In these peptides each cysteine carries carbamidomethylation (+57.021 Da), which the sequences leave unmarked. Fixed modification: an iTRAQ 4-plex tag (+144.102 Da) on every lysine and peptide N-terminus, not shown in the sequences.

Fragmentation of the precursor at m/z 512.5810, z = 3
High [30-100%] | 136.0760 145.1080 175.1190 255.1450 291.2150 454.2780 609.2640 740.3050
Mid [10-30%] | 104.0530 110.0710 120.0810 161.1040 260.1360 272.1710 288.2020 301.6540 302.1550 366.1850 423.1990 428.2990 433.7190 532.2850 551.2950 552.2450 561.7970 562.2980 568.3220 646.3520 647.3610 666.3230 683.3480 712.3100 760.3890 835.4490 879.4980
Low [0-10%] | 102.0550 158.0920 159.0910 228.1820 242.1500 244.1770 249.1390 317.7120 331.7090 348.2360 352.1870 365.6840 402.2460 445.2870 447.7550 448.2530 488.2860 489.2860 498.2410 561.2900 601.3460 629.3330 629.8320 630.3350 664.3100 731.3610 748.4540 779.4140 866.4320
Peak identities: 102.0550: Imm-E; 104.0530: Imm-M; 136.0760: Imm-Y; 145.1080: whole tag; 260.1360: b1; 291.2150: y1; 302.1550: int(GMI); 423.1990: b2; 454.2780: y2; 551.2950: y3-NH3; 552.2450: b3; 568.3220: y3; 609.2640: b4; 666.3230: y4-NH3; 683.3480: y4; 712.3100: a5; 740.3050: b5
Leading candidate: N(deam)YEGMIDNYK
Conf.: almost certain
Mods: deamidation on N1
Calculated mass: 1534.7217 Da
Mass error: -0.4 ppm
Share of listed intensity explained: 50%
Cleavages seen: 9 of 9
Protein: Outer dense fiber protein 2 (Odf2, A3KGV1)
Residues: 538-547
Neutral mass: 1534.721 Da
Residues whose order the peaks leave open: none

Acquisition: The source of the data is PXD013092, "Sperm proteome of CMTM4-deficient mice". The sample originates from Mus musculus. Sample details: material: sperm; itraq mix: Cmtm4 knockout and wild type. Protease: trypsin. Instrument: Q Exactive.